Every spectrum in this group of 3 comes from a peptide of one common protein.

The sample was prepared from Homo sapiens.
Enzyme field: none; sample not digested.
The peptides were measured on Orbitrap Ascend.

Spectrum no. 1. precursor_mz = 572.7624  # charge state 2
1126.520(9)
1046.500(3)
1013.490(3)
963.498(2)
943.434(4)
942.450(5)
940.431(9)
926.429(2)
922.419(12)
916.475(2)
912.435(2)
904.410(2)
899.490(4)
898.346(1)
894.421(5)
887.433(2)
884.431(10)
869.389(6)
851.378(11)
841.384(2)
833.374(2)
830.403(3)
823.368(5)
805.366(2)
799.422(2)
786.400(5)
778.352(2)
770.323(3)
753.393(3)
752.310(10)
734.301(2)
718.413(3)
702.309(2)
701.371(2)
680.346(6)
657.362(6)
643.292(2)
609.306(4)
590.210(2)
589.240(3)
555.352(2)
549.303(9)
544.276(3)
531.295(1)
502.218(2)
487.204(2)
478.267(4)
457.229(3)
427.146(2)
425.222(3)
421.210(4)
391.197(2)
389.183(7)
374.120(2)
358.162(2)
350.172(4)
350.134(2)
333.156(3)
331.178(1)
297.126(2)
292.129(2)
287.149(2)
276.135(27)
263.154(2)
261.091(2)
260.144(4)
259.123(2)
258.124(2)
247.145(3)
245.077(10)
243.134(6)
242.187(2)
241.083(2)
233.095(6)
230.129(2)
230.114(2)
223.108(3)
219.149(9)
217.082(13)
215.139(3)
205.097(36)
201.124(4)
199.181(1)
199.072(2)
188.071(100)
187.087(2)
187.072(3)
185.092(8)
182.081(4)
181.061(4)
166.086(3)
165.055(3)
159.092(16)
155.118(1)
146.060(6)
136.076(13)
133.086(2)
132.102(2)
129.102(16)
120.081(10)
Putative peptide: EMMKSYVAW
Conf.: near certain, 99%
Labelled peaks:
136.076: immonium Y
159.092: immonium W
187.087: y1-H2O
205.097: y1
233.095: a2
258.124: y2-H2O
261.091: b2
276.135: y2
350.172: int. SYV
374.120: b3-H2O
421.210: int. SYVA
478.267: int. KSYV
502.218: b4-H2O
752.310: b6-H2O
753.393: y6
770.323: b6
851.378: b7-H2O
869.389: b7
884.431: y7
912.435: a8
922.419: b8-H2O
940.431: b8
Probable co-eluting peptide: DELEIKAYY/2 at m/z 572.28, with y1 182.081, b2 245.077, b3 358.162, b4 487.204, y4 544.276, y5 657.362, y6 786.400, b7 799.422, y7 899.490

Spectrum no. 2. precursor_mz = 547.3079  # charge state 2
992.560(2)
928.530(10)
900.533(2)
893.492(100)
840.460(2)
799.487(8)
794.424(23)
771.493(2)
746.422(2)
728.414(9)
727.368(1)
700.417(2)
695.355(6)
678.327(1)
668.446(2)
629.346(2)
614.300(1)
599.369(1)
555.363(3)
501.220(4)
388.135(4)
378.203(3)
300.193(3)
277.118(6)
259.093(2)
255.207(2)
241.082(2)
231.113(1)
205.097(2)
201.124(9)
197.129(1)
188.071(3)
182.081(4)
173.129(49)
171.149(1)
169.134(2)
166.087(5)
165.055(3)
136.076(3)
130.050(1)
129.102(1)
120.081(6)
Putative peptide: TVVVRIMEF
Conf.: near certain, 99%
Labelled peaks:
120.081: immonium F
166.087: y1
173.129: a2
201.124: b2
277.118: y2-H2O
300.193: b3
555.363: b5
668.446: b6
678.327: y5-NH3
695.355: y5
771.493: a7
794.424: y6
799.487: b7
893.492: y7
900.533: a8
928.530: b8
992.560: y8

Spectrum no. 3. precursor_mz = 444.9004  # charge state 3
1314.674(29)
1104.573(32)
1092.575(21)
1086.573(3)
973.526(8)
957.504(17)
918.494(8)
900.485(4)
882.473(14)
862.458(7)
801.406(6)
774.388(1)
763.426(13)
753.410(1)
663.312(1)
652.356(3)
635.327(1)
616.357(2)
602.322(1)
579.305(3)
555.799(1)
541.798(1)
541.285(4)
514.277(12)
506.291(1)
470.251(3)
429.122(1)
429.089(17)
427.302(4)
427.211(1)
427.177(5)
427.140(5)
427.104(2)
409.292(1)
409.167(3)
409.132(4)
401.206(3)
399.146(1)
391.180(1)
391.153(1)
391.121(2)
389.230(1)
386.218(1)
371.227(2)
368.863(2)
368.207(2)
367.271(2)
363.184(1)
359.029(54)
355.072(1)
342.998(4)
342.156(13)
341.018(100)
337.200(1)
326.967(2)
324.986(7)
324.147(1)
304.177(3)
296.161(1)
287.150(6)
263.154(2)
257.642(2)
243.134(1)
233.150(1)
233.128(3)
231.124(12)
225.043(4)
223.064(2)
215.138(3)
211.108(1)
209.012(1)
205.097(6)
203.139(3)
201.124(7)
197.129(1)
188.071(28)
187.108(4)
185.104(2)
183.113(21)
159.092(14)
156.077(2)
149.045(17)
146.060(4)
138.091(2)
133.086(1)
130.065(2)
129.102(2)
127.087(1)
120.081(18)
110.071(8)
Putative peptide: EVFRPYAKHW
Conf.: near certain, 99%
Labelled peaks:
110.071: immonium H
120.081: immonium F
159.092: immonium W
201.124: a2
205.097: y1
211.108: b2-H2O
257.642: b4-H2O 2+
324.147: y2-H2O
337.200: int. AKH
342.156: y2
368.863: y8 3+
401.206: y6 2+
470.251: y3
514.277: b4-H2O
541.285: y4
555.799: b9-H2O 2+
602.322: y9 2+
774.388: b6-H2O
801.406: y6
957.504: y7
973.526: b8-H2O
1104.573: y8

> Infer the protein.
DNA-dependent protein kinase catalytic subunit (PRKDC, P78527).